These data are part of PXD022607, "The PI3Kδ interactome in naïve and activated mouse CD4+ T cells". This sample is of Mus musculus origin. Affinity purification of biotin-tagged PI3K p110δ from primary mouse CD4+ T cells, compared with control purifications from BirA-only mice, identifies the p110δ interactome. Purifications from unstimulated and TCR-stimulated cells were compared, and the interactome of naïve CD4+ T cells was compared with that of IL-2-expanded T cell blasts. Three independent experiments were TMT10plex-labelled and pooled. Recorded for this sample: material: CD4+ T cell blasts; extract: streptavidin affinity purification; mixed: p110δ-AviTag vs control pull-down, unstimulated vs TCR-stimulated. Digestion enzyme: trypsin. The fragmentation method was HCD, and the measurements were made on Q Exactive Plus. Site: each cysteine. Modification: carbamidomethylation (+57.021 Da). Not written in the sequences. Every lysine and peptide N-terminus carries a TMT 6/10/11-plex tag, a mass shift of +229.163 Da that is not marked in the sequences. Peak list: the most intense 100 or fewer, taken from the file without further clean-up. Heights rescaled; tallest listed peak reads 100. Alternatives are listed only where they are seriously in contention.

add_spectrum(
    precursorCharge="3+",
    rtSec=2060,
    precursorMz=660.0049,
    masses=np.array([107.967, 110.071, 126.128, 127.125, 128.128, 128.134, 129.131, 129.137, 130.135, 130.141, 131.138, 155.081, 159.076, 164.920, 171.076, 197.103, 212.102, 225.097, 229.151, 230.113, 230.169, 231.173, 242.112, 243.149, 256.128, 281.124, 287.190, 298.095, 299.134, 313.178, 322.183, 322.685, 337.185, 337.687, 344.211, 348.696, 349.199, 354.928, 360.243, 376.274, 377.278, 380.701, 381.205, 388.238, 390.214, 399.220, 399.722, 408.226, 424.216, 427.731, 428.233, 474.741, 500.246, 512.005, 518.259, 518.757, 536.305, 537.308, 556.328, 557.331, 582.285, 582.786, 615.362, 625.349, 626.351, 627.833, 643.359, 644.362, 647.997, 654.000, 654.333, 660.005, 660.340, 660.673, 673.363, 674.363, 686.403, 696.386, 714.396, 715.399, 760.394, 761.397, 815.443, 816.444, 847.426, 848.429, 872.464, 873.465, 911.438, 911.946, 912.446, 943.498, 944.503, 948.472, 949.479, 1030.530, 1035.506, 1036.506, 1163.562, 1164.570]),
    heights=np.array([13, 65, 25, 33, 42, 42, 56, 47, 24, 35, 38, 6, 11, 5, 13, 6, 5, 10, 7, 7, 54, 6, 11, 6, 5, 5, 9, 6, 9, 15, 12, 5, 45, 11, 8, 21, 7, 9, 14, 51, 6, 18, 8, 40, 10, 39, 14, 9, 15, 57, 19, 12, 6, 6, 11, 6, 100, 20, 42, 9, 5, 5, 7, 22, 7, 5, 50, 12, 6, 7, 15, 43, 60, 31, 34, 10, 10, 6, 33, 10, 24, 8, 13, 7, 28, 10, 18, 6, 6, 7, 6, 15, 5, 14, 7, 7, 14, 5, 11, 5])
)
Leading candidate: GTPASATGASTSSHCK (0.99)
Modified residues: only the fixed ones; Molecular formula: C75[13C]8H138N22[15N]2O29S; Calculated mass: 1976.9991 Da; Intensity explained: 81%; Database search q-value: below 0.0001; Source protein: Treacle protein (Tcof1, O08784); Taxon: Mus musculus; Measured neutral mass: 1976.993 Da; Residues the ladder does not order: P3-A4
Peak labels: 376.274 [y1 +K]; 536.305 [y2 +C]; 673.363 [y3 +H]; 337.185 [y3²⁺]; 760.394 [y4 +S]; 380.701 [y4²⁺]; 847.426 [y5 +S]; 424.216 [y5²⁺]; 948.472 [y6 +T]; 474.741 [y6²⁺]; 1035.506 [y7 +S]; 518.259 [y7²⁺]; 1163.562 [y9 +GA]; 582.285 [y9²⁺]; 287.190 [b1 +G]; 388.238 [b2 +T]; 556.328 [b4 +PA]; 643.359 [b5 +S]; 714.396 [b6 +A]; 815.443 [b7 +T]; 872.464 [b8 +G]; 943.498 [b9 +A]; 1030.530 [b10 +S]; 625.349 [b5-H2O]; 696.386 [b6-H2O]; 360.243 [a2]; 615.362 [a5]; 686.403 [a6]; 654.000 [parent-H2O³⁺]; 654.333 [parent-NH3³⁺]; 660.005 [parent³⁺]; 159.076 [internal AS]; 197.103 [internal SH-CO]; 212.102 [internal ASA-H2O]; 225.097 [internal SH]; 230.113 [internal ASA]; 256.128 [internal PAS]; 298.095 [internal HC]; 110.071 [H immonium]; 230.169 [cleaved tag]; 126.128 [reporter]; 127.125 [reporter]; 128.128 [reporter]; 128.134 [reporter]; 129.131 [reporter]; 129.137 [reporter]; 130.135 [reporter]; 130.141 [reporter]; 131.138 [reporter]; 231.173 [cleaved tag iso1]; 337.687 [y3²⁺ iso1]; 377.278 [y1 iso1]; 381.205 [y4²⁺ iso1]; 518.757 [y7²⁺ iso1]; 537.308 [y2 iso1]; 557.331 [b4 iso1]; 582.786 [y9²⁺ iso1]; 626.351 [b5-H2O iso1]; 644.362 [b5 iso1]; 660.340 [parent³⁺ iso1]; 660.673 [parent³⁺ iso2]; 674.363 [y3 iso1]; 715.399 [b6 iso1]; 761.397 [y4 iso1]; 816.444 [b7 iso1]; 848.429 [y5 iso1]; 873.465 [b8 iso1]; 944.503 [b9 iso1]; 949.479 [y6 iso1]; 1036.506 [y7 iso1]; 1164.570 [y9 iso1]